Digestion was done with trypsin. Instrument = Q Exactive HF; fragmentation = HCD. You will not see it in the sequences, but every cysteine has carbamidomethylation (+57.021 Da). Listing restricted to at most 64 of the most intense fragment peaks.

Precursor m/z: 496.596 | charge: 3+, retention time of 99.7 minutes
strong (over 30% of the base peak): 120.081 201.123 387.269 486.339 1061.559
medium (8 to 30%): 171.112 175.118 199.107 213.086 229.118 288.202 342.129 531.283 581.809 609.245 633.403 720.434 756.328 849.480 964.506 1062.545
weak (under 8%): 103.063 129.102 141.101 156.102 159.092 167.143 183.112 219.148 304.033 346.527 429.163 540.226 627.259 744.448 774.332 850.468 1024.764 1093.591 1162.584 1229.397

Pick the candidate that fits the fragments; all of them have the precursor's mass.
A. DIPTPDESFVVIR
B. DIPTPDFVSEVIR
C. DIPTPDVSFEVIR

A; DIPTPDESFVVIR.

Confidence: 0.99
Labelled peaks: [(175.118, "y1 +R"), (288.202, "y2 +I"), (387.269, "y3 +V"), (486.339, "y4 +V"), (633.403, "y5 +F"), (720.434, "y6 +S"), (849.480, "y7 +E"), (964.506, "y8 +D"), (1061.559, "y9 +P"), (531.283, "y9²⁺"), (581.809, "y10²⁺ +T"), (229.118, "b2 +DI"), (201.123, "a2"), (171.112, "int(PT-CO)"), (199.107, "int(PT)"), (213.086, "int(PD)"), (342.129, "int(PDE)"), (429.163, "int(PDES)"), (540.226, "int(PTPDE)"), (627.259, "int(PTPDES)"), (120.081, "imm F")]